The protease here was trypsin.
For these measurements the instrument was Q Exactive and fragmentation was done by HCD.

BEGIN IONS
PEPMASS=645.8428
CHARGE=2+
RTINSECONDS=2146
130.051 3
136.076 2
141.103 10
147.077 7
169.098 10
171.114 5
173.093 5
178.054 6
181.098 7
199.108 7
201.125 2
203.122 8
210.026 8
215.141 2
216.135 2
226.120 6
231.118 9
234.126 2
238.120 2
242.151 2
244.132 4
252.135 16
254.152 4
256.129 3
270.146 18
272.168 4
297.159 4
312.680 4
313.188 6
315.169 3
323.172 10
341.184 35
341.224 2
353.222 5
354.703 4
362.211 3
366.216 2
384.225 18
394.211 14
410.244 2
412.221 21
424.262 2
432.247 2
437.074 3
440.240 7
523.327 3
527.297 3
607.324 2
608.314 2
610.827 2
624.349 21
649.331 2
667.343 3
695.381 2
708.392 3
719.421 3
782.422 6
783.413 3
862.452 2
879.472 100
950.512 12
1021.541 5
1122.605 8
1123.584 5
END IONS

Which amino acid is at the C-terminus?
That is arginine (R).

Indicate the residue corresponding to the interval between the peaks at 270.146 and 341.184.
Measured gap 71.038 versus residue mass 71.037: a match to alanine (A).

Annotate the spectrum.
{"879.472": "y9", "341.184": "b4", "412.221": "b5", "624.349": "y6", "384.225": "a5", "270.146": "b3", "252.135": "b3-18", "394.211": "b5-18", "950.512": "y10", "141.103": "a2", "323.172": "b4-18", "169.098": "b2", "1122.605": "y12", "199.108": "int. PT", "440.240": "y9(2+)", "181.098": "int. PT-18", "313.188": "a4", "782.422": "y8", "226.120": "int. TAA-18", "1021.541": "y11", "173.093": "int. TA", "171.114": "int. PT-28", "244.132": "int. TAA", "256.129": "int. APS", "527.297": "y5", "667.343": "b8", "862.452": "y9-17", "649.331": "b8-18", "607.324": "y6-17", "695.381": "y7", "242.151": "a3", "238.120": "int. APS-18"}

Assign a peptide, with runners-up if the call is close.
APTAAPSAPPSAPR 0.99